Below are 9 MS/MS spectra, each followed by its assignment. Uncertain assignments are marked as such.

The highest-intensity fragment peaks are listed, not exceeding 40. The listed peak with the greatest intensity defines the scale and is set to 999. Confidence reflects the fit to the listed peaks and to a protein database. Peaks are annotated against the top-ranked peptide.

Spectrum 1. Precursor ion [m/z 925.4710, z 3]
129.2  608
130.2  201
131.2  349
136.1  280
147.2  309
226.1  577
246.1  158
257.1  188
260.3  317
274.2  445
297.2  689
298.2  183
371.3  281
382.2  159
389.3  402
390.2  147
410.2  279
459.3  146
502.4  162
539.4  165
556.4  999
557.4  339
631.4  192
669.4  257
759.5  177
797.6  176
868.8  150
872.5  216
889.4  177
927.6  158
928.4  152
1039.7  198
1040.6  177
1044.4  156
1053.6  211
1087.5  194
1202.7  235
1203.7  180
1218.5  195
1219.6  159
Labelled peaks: 147.2 y1 | 260.3 y2 | 459.3 y4 | 556.4 y5 | 669.4 y6 | 797.6 y7 | 1039.7 y9 | 1202.7 y10 | 274.2 b2 | 889.4 b7 | 1218.5 b10 | 129.2 y1-H2O | 371.3 y3-NH3 | 539.4 y5-NH3 | 1087.5 b9-H2O | 246.1 a2 | 136.1 Imm-Y | 557.4 y5 isotope | 1203.7 y10 isotope | 1219.6 b10 isotope
Assignment: LC(+57.02)YNSNHESLKPQYLEQLPAQLK selected as M+1 (prob. 0.85)
Mods: carbamidomethylation on C2
Observed mass: 2773.391 Da (M+1 peak)

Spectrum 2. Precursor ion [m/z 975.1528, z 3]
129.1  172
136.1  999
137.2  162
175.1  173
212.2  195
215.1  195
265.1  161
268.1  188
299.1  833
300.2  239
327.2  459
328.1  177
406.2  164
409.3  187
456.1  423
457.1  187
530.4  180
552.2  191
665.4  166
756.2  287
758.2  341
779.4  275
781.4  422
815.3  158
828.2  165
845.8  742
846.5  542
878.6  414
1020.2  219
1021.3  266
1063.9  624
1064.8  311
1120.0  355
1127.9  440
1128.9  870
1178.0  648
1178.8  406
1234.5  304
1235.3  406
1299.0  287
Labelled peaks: 175.1 y1 | 552.2 y4 | 665.4 y5 | 779.4 y6 | 781.4 y13++ | 845.8 y14++ | 1128.9 y19++ | 1178.0 y20++ | 1234.5 y21++ | 1299.0 y22++ | 327.2 b2 | 456.1 b3 | 299.1 a2 | 136.1 Imm-Y
Assignment: YYELVESYADQ(+0.98)RPESSLLNLITYR (prob. 0.55) or YYELVESYADQRPESSLLNLITYR selected as M+1 (prob. 0.35)
Observed mass: 2922.437 Da

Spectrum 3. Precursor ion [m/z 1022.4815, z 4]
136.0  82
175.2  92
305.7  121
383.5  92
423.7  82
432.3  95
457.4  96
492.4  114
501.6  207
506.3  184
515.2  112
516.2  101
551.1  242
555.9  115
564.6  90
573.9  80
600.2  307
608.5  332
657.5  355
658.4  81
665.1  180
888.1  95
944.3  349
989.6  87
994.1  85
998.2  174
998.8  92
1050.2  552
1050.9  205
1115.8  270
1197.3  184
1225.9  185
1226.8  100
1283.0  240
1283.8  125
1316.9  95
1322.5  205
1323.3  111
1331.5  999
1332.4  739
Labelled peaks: 175.2 y1 | 944.3 y18++ | 1050.2 y20++ | 1115.8 y21++ | 1197.3 y22++ | 1225.9 y23++ | 1283.0 y24++ | 1331.5 y25++ | 515.2 b8++ | 600.2 b10++ | 657.5 b11++ | 305.7 b5-H3PO4++ | 608.5 b11-H3PO4++ | 665.1 b12-H3PO4++ | 998.2 precursor-H3PO4++++ | 136.0 Imm-Y
Assignment: RRLS(+79.97)DSSFVANLPNGYMPDLQRPESSSSSPASPATER (prob. 0.55) or RRLSDS(+79.97)SFVANLPNGYMPDLQRPESSSSSPASPATER (prob. 0.15) or RRLSDSS(+79.97)FVANLPNGYMPDLQRPESSSSSPASPATER (prob. 0.15)
Observed mass: 4085.897 Da

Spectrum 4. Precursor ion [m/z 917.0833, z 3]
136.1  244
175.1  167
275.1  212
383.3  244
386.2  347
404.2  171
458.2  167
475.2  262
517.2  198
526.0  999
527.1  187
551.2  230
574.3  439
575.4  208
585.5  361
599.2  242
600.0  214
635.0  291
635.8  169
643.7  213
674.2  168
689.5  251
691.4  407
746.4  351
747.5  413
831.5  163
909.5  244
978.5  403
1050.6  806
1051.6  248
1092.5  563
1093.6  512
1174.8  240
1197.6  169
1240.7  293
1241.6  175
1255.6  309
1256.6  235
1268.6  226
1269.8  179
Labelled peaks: 175.1 y1 | 475.2 y5 | 574.3 y6 | 689.5 y7 | 746.4 y8 | 909.5 y9 | 831.5 y22+++ | 551.2 b5 | 747.5 b7 | 1050.6 b10 | 526.0 b10++ | 1197.6 b11 | 599.2 b11++ | 1268.6 b12 | 635.0 b12++ | 458.2 y5-NH3 | 978.5 y10-H3PO4 | 1092.5 y11-H3PO4 | 1255.6 y12-H3PO4 | 136.1 Imm-Y | 575.4 y6 isotope | 1256.6 y12-H3PO4 isotope | 1269.8 b12 isotope
Assignment: SGLHRPVSTDFAQYNS(+79.97)YGDVSGGVR (prob. 0.95)
Mods: phosphorylation on S16
Observed mass: 2748.228 Da

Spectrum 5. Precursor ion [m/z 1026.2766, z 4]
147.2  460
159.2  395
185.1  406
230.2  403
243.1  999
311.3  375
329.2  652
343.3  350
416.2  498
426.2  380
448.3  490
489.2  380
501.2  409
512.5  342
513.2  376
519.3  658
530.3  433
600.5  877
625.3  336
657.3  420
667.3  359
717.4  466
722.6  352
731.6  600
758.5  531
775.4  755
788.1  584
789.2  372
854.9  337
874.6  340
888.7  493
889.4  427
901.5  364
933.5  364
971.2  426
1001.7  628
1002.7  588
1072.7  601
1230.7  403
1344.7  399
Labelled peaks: 147.2 y1 | 448.3 y4 | 519.3 y5 | 775.4 y7 | 888.7 y8 | 1001.7 y9 | 1072.7 y10 | 1230.7 y12 | 1344.7 y13 | 159.2 b2 | 329.2 b4 | 489.2 b5 | 667.3 b13++ | 901.5 b17++ | 657.3 b7-H2O | 230.2 a3
Assignment: TGVAC(+57.02)SVSQ(+0.98)AQKDELILEGNDIELVSNSAALIQQATTVK (prob. 0.40) or TGVAC(+57.02)SVSQAQ(+0.98)KDELILEGNDIELVSNSAALIQQATTVK (prob. 0.15) or TGVAC(+57.02)SVSQAQKDELILEGNDIELVSNSAALIQQATTVK selected as M+1 (prob. 0.10) or TGVAC(+57.02)SVSQAQKDELILEGN(+0.98)DIELVSNSAALIQQATTVK (prob. 0.10)
Observed mass: 4101.077 Da

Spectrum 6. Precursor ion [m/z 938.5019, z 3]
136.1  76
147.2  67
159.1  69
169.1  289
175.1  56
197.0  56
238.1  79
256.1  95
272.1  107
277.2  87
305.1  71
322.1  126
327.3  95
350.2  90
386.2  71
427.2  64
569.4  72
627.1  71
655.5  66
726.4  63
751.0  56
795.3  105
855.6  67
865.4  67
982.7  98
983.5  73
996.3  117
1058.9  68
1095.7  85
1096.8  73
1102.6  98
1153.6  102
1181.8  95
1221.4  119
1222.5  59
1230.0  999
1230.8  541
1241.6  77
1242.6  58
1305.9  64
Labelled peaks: 175.1 y1 | 272.1 y2 | 655.5 y6 | 726.4 y7 | 982.7 y9 | 1095.7 y10 | 1305.9 y12 | 996.3 y17++ | 1230.0 y22++ | 159.1 b2 | 256.1 b3 | 238.1 b3-H2O | 327.3 a4 | 1096.8 y10 isotope
Assignment: ASPVPGTPDRLQC(+57.02)QPLLQQAQAAIPR selected as M+1 (prob. 0.55) or ASPVPGTPDRLQC(+57.02)QPLLQQ(+0.98)AQAAIPR (prob. 0.15) or ASPVPGTPDRLQC(+57.02)Q(+0.98)PLLQQAQAAIPR (prob. 0.10) or ASPVPGTPDRLQ(+0.98)C(+57.02)QPLLQQAQAAIPR (prob. 0.05)
Observed mass: 2812.484 Da (M+1 peak)

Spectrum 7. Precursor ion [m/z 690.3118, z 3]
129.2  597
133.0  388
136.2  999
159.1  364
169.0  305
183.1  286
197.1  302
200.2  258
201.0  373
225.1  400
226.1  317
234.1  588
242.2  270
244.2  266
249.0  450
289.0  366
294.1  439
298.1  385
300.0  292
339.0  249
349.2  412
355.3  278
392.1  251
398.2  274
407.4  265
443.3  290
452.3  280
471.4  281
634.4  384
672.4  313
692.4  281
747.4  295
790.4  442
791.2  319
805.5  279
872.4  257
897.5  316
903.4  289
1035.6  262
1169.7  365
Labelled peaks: 234.1 y2 | 349.2 y3 | 634.4 y6 | 747.4 y7 | 1035.6 y9 | 225.1 b2 | 392.1 b3 | 339.0 b6++ | 790.4 b7 | 903.4 b8 | 452.3 b8++ | 129.2 y1-H2O | 294.1 b3-H3PO4 | 692.4 b7-H3PO4 | 805.5 b8-H3PO4 | 443.3 b8-H2O++ | 197.1 a2
Assignment: SHS(+79.97)LGNNLMC(+57.02)QLSVVDSK (prob. 0.95)
Mods: phosphorylation on S3 and carbamidomethylation on C10
Observed mass: 2067.914 Da

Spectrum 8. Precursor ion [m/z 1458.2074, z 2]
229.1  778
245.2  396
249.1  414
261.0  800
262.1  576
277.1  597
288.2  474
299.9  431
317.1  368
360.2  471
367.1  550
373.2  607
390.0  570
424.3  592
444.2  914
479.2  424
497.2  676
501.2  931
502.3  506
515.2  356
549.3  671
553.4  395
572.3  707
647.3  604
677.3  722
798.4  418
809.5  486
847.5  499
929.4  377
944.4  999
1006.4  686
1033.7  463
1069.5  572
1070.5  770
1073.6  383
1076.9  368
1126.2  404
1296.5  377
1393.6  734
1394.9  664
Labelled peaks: 501.2 y4 | 572.3 y5 | 847.5 y7 | 944.4 y8 | 229.1 b2 | 360.2 b3
Assignment: IDMYADGTQDLMMMIIGAPFKAPQEK selected as M+1 (prob. 0.60)
Observed mass: 2914.400 Da (M+1 peak)

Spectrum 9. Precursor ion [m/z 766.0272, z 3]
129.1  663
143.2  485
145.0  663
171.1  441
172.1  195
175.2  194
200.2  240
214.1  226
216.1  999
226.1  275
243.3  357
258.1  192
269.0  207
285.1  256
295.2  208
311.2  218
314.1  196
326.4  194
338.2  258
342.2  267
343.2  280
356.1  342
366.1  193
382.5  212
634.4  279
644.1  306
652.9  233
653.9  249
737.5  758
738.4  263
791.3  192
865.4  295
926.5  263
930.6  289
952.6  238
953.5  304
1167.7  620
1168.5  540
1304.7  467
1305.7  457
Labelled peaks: 175.2 y1 | 338.2 y2 | 737.5 y6 | 865.4 y7 | 952.6 y8 | 1168.5 y10 | 791.3 y13++ | 926.5 y17++ | 145.0 b2 | 216.1 b3 | 356.1 b5-H2O | 738.4 y6 isotope
Assignment: SGAASAGGGVYLHSQ(+0.98)SQPSSQYR (prob. 0.55) or SGAASAGGGVYLHSQSQPSSQYR selected as M+1 (prob. 0.25) or SGAASAGGGVYLHSQSQ(+0.98)PSSQYR (prob. 0.10)
Observed mass: 2295.060 Da

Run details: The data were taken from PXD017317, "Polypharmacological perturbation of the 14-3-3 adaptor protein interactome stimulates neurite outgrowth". The biological material was derived from Rattus norvegicus. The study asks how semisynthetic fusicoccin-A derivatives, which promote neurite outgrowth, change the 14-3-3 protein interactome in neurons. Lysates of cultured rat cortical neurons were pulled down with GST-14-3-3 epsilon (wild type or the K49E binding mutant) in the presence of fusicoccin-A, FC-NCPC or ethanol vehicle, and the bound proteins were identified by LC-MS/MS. The proteins were cleaved with trypsin. Data were collected on Orbitrap Fusion. Fragment tolerance: 0.5 m/z.